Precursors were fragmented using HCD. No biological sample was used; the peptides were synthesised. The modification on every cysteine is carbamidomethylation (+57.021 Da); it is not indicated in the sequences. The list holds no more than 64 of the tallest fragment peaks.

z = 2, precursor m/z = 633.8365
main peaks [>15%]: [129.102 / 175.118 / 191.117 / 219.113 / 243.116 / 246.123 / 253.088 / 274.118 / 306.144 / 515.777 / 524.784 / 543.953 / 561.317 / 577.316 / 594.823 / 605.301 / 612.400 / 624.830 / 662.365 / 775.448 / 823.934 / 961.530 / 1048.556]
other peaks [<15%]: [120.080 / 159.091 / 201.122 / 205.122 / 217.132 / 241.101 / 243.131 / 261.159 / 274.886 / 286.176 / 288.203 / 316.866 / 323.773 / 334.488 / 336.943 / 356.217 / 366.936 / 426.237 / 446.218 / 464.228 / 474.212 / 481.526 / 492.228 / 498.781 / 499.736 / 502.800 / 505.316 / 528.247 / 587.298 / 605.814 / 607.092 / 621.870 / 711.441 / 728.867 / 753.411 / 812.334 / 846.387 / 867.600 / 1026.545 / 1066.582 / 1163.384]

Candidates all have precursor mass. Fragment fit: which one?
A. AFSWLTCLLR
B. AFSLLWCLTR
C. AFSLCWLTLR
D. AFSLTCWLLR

A

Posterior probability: 0.99
Fragment annotation:
120.080,F immonium
159.091,W immonium
175.118,y1
191.117,a2
219.113,b2
246.123,int SW-CO
274.118,int SW
288.203,y2
306.144,b3
464.228,a4
474.212,b4-H2O
492.228,b4
515.777,y8-H2O²⁺
524.784,y8²⁺
561.317,y4
577.316,a5
587.298,b5-H2O
605.301,b5
624.830,precursor-H2O²⁺
662.365,y5
775.448,y6
961.530,y7
1048.556,y8